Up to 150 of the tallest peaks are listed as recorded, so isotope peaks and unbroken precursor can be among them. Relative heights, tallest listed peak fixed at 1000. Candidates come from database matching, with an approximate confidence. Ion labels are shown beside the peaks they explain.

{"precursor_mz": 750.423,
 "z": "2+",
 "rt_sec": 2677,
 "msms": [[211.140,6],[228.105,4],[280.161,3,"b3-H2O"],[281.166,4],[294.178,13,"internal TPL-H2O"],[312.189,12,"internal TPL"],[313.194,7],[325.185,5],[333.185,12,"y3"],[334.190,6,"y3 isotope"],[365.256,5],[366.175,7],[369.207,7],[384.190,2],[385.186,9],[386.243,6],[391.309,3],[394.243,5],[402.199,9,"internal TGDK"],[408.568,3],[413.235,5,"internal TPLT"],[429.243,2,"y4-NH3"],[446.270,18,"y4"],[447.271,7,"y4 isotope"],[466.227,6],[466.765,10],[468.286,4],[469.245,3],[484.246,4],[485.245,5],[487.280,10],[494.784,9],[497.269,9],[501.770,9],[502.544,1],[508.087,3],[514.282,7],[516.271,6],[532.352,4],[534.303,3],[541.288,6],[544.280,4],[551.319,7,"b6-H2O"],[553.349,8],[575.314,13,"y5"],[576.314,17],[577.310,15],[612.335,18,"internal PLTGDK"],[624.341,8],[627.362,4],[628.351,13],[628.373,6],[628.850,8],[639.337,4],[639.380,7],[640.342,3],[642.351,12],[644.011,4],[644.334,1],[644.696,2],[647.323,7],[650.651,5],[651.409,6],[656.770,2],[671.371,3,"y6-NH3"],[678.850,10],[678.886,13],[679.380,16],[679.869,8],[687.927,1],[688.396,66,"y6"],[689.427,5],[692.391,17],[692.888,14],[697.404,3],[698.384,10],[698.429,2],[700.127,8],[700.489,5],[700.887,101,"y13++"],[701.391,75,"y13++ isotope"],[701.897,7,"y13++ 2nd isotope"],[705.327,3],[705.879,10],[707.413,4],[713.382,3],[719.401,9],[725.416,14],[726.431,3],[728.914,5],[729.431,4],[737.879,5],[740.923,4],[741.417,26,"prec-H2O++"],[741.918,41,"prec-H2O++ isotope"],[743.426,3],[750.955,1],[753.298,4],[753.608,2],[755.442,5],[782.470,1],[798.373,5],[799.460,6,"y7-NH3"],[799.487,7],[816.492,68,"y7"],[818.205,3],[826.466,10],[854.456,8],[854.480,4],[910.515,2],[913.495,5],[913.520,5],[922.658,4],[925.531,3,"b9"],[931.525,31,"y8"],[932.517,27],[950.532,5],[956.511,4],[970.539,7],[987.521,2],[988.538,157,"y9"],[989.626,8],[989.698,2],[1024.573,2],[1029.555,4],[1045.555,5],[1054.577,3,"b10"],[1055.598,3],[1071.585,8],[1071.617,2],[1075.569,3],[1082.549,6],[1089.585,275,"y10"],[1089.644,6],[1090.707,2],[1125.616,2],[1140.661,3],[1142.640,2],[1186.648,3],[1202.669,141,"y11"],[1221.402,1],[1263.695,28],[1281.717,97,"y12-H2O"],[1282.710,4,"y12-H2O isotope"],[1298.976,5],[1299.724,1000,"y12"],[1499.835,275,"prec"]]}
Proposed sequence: VTPLTGDKLELGTR (confident)
Modifications: none; Calculated mass: 1498.8355 Da; Explained intensity: 78%; Backbone bonds with an ion: 11 of 13

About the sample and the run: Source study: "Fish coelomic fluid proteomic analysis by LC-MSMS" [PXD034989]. Enzymatic digestion was performed using trypsin. The peptides were measured on timsTOF Pro.